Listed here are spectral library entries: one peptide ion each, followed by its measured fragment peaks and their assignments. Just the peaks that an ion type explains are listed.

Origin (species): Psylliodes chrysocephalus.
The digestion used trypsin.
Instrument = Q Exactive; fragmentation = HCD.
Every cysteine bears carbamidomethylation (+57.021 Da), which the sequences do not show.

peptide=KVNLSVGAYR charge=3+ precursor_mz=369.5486
84.081 [29] [imm. K-NH3]; 86.097 [38] [imm. L/I]; 101.071 [35] [int GA-CO]; 129.066 [10] [int GA]; 136.076 [21] [imm. Y];
158.092 [6] [y1-NH3+]; 175.119 [34] [y1+]; 207.112 [5] [int AY-CO]; 228.134 [7] [int NL]; 233.623 [4] [y4++];
235.108 [2] [int AY]; 262.663 [13] [b5-H2O++]; 315.166 [2] [int NLS]; 321.154 [9] [y2-NH3+]; 325.186 [8] [b3-NH3+];
338.181 [23] [y2+]; 342.214 [14] [b3+]; 409.217 [12] [y3+]; 427.301 [6] [a4+]; 438.265 [7] [b4-NH3+];
449.214 [5] [y4-NH3+]; 455.297 [16] [b4+]; 466.240 [100] [y4+]; 514.334 [5] [a5+]; 524.320 [14] [b5-H2O+];
542.330 [15] [b5+]; 565.309 [21] [y5+]; 652.339 [2] [y6+]
P(correct): 99%

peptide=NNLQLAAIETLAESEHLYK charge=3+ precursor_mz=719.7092
212.067 [35] [b2-NH3+]; 229.093 [100] [b2+]; 256.166 [22] [int LAA]; 310.176 [17] [y2+]; 313.187 [11] [int QLA];
325.150 [29] [b3-NH3+]; 342.177 [53] [b3+]; 384.227 [11] [int QLAA]; 453.208 [12] [b4-NH3+]; 470.232 [8] [b4+];
560.319 [17] [y4+]; 689.364 [10] [y5+]; 708.367 [13] [b7-NH3+]; 716.871 [9] [y12++]; 725.396 [8] [b7+];
752.389 [12] [y13++]; 776.396 [26] [y6+]; 787.910 [14] [y14++]; 844.448 [15] [y15++]; 899.470 [12] [y16-H2O++];
905.435 [31] [y7+]; 976.473 [73] [y8+]; 1089.556 [23] [y9+]; 1190.605 [37] [y10+]; 1319.649 [44] [y11+];
1432.729 [16] [y12+]; 1503.772 [15] [y13+]; 1574.805 [10] [y14+]
P(correct): 99%

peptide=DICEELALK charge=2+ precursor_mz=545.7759
84.081 [3] [imm. K-NH3]; 86.097 [23] [imm. L/I]; 88.040 [3] [a1+]; 129.102 [5] [y1-H2O+]; 130.086 [4] [y1-NH3+];
133.043 [13] [imm. C(cam)]; 147.113 [12] [y1+]; 201.123 [100] [a2+]; 229.118 [10] [b2+]; 260.196 [6] [y2+];
314.170 [1] [int ELA]; 314.208 [1] [y3-NH3+]; 331.234 [8] [y3+]; 419.123 [6] [int CEE]; 422.715 [3] [y7-H2O++];
431.721 [13] [y7++]; 443.213 [2] [int EELA]; 444.319 [5] [y4+]; 532.206 [4] [int ICEE]; 573.361 [7] [y5+];
684.389 [2] [y6-H2O+]; 702.403 [9] [y6+]; 844.423 [2] [y7-H2O+]; 862.434 [29] [y7+]
P(correct): 99%